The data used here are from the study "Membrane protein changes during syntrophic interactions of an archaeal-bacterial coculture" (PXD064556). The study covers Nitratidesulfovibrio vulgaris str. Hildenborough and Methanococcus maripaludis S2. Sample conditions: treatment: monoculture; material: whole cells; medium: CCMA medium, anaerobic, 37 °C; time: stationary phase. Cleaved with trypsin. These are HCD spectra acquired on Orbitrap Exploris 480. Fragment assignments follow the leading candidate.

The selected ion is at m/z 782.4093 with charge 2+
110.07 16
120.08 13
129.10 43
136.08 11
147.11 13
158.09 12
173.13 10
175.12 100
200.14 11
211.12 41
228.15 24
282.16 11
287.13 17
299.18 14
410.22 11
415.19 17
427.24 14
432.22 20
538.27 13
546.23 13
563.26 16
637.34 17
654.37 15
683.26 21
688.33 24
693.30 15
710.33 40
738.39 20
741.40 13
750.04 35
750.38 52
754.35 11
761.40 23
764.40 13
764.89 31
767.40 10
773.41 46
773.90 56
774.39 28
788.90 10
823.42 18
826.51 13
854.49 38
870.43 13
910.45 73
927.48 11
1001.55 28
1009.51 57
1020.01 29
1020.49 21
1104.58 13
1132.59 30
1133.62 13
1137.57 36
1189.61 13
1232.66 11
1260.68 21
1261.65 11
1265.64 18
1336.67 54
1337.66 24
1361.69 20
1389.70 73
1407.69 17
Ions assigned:
y1: 175.12
y4: 432.22
y5: 563.26
y6: 710.33
y7: 823.42
y8: 910.45
y9: 1009.51
y10: 1137.57
y11: 1265.64
y12: 1336.67
b2: 228.15
b3: 299.18
b4: 427.24
b6: 654.37
b7: 741.40
b8: 854.49
b9: 1001.55
b10: 1132.59
b11: 1189.61
b13: 1389.70
y1-NH3: 158.09
y2-NH3: 287.13
y4-NH3: 415.19
y5-NH3: 546.23
y6-NH3: 693.30
y13-NH3(2+): 738.39
b2-NH3: 211.12
b3-NH3: 282.16
b4-NH3: 410.22
b5-NH3: 538.27
b6-NH3: 637.34
a13: 1361.69
parent-H2O(2+): 773.41
parent-NH3(2+): 773.90
F immonium: 120.08
Putative IDs:
* ARAQQVSIFMGAER, 99%
Mods: none; Molecular formula: C66H110N22O20S; Calculated monoisotopic mass: 1562.7987 Da; Precursor error: +3.4 ppm; Share of listed intensity explained: 64%; Backbone bonds with an ion: 11 of 13; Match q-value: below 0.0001; Source protein: Elongation factor 2 (fusA, Q6LXI2); Protein positions: 333-346; Measured neutral mass: 1562.804 Da